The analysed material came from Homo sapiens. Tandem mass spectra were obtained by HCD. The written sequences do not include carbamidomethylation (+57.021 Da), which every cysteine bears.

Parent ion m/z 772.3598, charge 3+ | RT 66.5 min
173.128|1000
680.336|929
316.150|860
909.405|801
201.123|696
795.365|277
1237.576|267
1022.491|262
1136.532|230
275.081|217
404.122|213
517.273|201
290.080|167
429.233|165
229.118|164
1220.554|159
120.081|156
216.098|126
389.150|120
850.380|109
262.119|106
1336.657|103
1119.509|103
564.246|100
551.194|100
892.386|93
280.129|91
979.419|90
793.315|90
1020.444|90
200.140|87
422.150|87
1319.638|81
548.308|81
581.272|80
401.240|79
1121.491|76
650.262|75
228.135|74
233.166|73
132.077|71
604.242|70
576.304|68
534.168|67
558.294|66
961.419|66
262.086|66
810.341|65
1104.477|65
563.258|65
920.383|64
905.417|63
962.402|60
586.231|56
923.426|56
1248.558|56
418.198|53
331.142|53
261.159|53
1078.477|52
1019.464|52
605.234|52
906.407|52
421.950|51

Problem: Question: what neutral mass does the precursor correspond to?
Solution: 2314.058 Da = 3 × (m/z − 1.00728).

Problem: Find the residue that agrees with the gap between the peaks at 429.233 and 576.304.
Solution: A gap of 147.071 fits phenylalanine (F), residue mass 147.068.

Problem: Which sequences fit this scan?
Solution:
1. SLDLFNCEVTNLNDYRENV	very strong

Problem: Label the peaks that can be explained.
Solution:
173.128 a2
680.336 y5
316.150 b3
909.405 y7
201.123 b2
795.365 y6
1237.576 y10
1022.491 y8
1136.532 y9
275.081 int. NC
404.122 int. NCE
517.273 y4
290.080 int. CE
429.233 b4
229.118 int. LD
1220.554 y10-NH3
120.081 immonium F
216.098 int. TN
389.150 int. CEV
850.380 b7
262.119 int. FN
1336.657 y11
1119.509 y9-NH3
551.194 int. FNCE
892.386 y7-NH3
979.419 b8
200.140 int. NL-CO
422.150 int. FNC
548.308 a5
401.240 a4
228.135 int. NL
233.166 int. LF-CO
576.304 b5
558.294 b5-H2O
262.086 int. CE-CO
563.258 int. YREN
261.159 int. LF